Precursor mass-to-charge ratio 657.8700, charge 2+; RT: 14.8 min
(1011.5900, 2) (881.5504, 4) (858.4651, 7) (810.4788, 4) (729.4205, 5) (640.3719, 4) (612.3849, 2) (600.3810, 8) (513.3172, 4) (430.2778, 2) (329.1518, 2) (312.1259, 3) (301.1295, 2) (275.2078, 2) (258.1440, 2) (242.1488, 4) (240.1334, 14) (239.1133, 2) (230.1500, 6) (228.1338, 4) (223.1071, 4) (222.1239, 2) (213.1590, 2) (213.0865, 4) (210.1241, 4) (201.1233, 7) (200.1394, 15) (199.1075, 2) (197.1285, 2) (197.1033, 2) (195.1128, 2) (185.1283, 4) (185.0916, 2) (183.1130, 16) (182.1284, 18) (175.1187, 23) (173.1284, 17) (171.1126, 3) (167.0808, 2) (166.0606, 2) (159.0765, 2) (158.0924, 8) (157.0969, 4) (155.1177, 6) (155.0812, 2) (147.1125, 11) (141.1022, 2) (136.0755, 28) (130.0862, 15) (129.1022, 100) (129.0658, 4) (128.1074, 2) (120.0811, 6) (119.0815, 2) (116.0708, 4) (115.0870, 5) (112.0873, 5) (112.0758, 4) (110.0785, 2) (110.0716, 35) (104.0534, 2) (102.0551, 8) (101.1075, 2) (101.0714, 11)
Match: QVTKEEGLALAR, probability 99%
Elemental formula: C56H99N17O19 | Theoretical neutral mass: 1313.7303 Da | Error: -3.7 ppm | Intensity explained: 21% | Bonds covered: 6 of 11 | Protein match: GTP-binding protein Rit1 (RIT1, Q92963) | Protein positions: 143-154 | Protein's organism: Homo sapiens | Residues whose order the peaks leave open: Q1-V2, T3-K4, G7-L8, A9-A11
Fragment ions: y1 = 175.1187 | a2 = 200.1394 | a1 = 101.0714 | imm E = 102.0551 | y6 = 600.3810 | y1-NH3 = 158.0924 | y8 = 858.4651 | y7 = 729.4205 | imm R-NH3 = 112.0873 | b2-H2O = 210.1241 | b2 = 228.1338 | y4 = 430.2778 | imm K = 101.1075

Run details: Species of origin: Homo sapiens. Digestion was done with trypsin. For these spectra the fragmentation method was HCD.